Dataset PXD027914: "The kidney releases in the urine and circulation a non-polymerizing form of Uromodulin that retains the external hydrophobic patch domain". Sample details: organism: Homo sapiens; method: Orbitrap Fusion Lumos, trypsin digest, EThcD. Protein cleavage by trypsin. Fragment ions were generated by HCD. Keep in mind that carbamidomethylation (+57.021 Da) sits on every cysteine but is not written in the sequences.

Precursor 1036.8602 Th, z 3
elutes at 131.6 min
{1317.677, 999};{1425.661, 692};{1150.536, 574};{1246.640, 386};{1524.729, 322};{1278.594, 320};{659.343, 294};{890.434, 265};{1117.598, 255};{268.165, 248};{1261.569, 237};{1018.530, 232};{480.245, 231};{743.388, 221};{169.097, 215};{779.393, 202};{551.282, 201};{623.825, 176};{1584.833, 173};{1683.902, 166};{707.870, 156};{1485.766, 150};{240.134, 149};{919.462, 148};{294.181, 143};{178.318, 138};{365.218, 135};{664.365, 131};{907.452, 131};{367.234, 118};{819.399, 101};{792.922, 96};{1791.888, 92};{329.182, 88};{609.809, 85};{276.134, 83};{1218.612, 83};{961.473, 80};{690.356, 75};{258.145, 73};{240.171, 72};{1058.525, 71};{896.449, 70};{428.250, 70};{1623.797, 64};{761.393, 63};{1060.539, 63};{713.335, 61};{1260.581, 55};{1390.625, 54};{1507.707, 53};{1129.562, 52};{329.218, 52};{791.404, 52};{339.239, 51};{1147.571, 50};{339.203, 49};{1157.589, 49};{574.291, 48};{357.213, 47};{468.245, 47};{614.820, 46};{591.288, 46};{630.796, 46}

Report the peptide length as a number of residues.
Its length is 29 residues.

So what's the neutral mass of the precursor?
Evaluating 3 × (m/z − 1.00728) gives 3107.559 Da.

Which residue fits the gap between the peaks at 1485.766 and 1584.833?
The interval measures 99.067 and matches valine (V), residue mass 99.068.

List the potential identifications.
VSAVAPEHQVVEAPAVVFQDQQDLADAFK
ID confidence: 0.99

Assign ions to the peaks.
- b13, 1317.677
- y12, 1425.661
- y10, 1150.536
- b12, 1246.640
- y13, 1524.729
- y11, 1278.594
- b13++, 659.343
- b11, 1117.598
- VAP internal, 268.165
- y11-NH3, 1261.569
- b10, 1018.530
- y4, 480.245
- b15++, 743.388
- b2-H2O, 169.097
- y7, 779.393
- y5, 551.282
- b12++, 623.825
- b16, 1584.833
- b17, 1683.902
- b14++, 707.870
- b15, 1485.766
- b3-H2O, 240.134
- b9, 919.462
- y2, 294.181
- y3, 365.218
- y6, 664.365
- y8, 907.452
- PAVV internal, 367.234
- b16++, 792.922
- y16, 1791.888
- SAVA internal, 329.182
- FQ internal, 276.134
- PEHQVV internal, 690.356
- b3, 258.145
- y16++, 896.449
- b5, 428.250
- y14, 1623.797
- y12++, 713.335
- y11-H2O, 1260.581
- y13-NH3, 1507.707
- a4, 329.218
- b8, 791.404
- b4-H2O, 339.203
- b4, 357.213
- b12-H2O++, 614.820
- PEHQV internal, 591.288
- y11-H2O++, 630.796

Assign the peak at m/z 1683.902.
The m/z 1683.902 peak is b17, meaning the first 17 residues (VSAVAPEHQVVEAPAVV), charge 1+.

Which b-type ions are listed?
b3, b4, b5, b8, b9, b10, b11, b12, b13, b14, b15, b16 and b17.

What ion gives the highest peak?
The signal at m/z 1317.677 corresponds to b13, namely the first 13 residues (VSAVAPEHQVVEA), charge 1+.